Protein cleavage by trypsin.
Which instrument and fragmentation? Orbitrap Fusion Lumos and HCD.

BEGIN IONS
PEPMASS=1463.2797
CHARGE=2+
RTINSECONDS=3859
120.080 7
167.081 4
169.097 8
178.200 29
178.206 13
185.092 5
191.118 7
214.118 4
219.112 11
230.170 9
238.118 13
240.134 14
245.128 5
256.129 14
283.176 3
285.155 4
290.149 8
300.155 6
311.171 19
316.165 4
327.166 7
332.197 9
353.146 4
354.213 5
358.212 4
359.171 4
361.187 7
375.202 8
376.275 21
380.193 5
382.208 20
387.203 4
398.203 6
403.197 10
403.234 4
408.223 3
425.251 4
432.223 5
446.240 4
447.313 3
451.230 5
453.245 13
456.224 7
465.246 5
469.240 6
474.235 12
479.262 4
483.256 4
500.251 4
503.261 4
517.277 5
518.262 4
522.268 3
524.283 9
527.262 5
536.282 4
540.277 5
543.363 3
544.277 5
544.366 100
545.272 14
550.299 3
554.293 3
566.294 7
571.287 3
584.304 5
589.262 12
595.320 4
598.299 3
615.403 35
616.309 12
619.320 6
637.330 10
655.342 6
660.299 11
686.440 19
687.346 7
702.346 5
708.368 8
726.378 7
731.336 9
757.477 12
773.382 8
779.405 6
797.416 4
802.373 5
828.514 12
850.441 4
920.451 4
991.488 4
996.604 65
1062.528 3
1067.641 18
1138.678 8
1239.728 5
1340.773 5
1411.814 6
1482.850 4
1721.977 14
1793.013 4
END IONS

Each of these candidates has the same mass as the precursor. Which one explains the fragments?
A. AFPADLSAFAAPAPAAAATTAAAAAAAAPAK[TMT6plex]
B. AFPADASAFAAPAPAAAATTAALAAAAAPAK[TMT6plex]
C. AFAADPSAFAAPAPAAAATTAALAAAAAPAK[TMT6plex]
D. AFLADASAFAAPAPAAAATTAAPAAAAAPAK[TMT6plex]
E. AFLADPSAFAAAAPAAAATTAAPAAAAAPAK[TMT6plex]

Which one? E, AFLADPSAFAAAAPAAAATTAAPAAAAAPAK[TMT6plex]. In terms of matched b and y ions, the counts are 15 for A, 12 for B, 12 for C, 20 for D and 25 for E.

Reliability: probable
Labelled peaks:
m/z 376.275: y1
m/z 447.313: y2
m/z 544.366: y3
m/z 615.403: y4
m/z 686.440: y5
m/z 757.477: y6
m/z 828.514: y7
m/z 996.604: y9
m/z 1067.641: y10
m/z 1138.678: y11
m/z 1239.728: y12
m/z 1340.773: y13
m/z 1411.814: y14
m/z 1482.850: y15
m/z 1721.977: y18
m/z 1793.013: y19
m/z 219.112: b2
m/z 332.197: b3
m/z 403.234: b4
m/z 518.262: b5
m/z 702.346: b7
m/z 773.382: b8
m/z 920.451: b9
m/z 991.488: b10
m/z 1062.528: b11
m/z 500.251: b5-H2O
m/z 191.118: a2
m/z 167.081: internal PS-H2O
m/z 169.097: internal AP
m/z 185.092: internal PS
m/z 214.118: internal AAA
m/z 238.118: internal PSA-H2O
m/z 240.134: internal AAP
m/z 256.129: internal PSA
m/z 285.155: internal AAAA
m/z 290.149: internal AFA
m/z 300.155: internal LAD
m/z 311.171: internal AAAP
m/z 361.187: internal AFAA
m/z 382.208: internal PAAAA
m/z 403.197: internal PSAF
m/z 453.245: internal PAAAAA
m/z 474.235: internal PSAFA
m/z 483.256: internal PAAAAT
m/z 545.272: internal PSAFAA
m/z 120.080: imm. F
m/z 230.170: whole tag